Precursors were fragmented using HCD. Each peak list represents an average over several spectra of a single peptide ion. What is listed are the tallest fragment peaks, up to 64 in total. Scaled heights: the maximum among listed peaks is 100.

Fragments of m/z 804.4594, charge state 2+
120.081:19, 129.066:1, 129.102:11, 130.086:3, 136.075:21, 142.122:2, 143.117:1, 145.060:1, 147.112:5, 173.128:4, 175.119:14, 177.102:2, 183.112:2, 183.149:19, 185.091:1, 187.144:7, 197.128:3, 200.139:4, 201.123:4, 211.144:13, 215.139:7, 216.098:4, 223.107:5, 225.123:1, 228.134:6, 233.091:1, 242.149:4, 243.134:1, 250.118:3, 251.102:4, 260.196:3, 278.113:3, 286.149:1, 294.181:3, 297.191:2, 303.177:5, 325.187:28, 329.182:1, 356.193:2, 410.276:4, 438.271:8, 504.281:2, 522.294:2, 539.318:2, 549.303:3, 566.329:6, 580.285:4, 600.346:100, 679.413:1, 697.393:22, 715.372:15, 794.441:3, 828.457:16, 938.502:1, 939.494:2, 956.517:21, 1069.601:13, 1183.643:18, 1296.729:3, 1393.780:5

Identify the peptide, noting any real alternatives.
LTPLNLQIDPSIQR
Reliability: 99%

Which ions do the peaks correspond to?
600.346 y5
325.187 int. PLN
697.393 y12^2+
956.517 y8
183.149 int. PL-CO
1183.643 y10
828.457 y7
715.372 y6
175.119 y1
211.144 int. PL
1069.601 y9
438.271 int. PLNL
215.139 b2
187.144 a2
228.134 int. LN
566.329 int. PLNLQ
303.177 y2
1393.780 y12
201.123 int. SI
242.149 int. LQ
200.139 int. LN-CO
173.128 int. SI-CO
294.181 b3-H2O
197.128 b2-H2O
1296.729 y11
522.294 b5-NH3
356.193 int. NLQ
939.494 y8-NH3
183.112 int. SI-H2O
539.318 b5
679.413 int. PLNLQI
938.502 y8-H2O
286.149 y2-NH3
185.091 int. PS
329.182 int. SIQ

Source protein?
Keratin, type II cytoskeletal 5 (KRT5, P13647), residues 150 to 163.

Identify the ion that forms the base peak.
The ion at m/z 600.346 is y5, corresponding to the last 5 residues (PSIQR), charge 1+.

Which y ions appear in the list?
y1, y2, y5, y6, y7, y8, y9, y10, y11 and y12.

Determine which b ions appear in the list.
b2 and b5.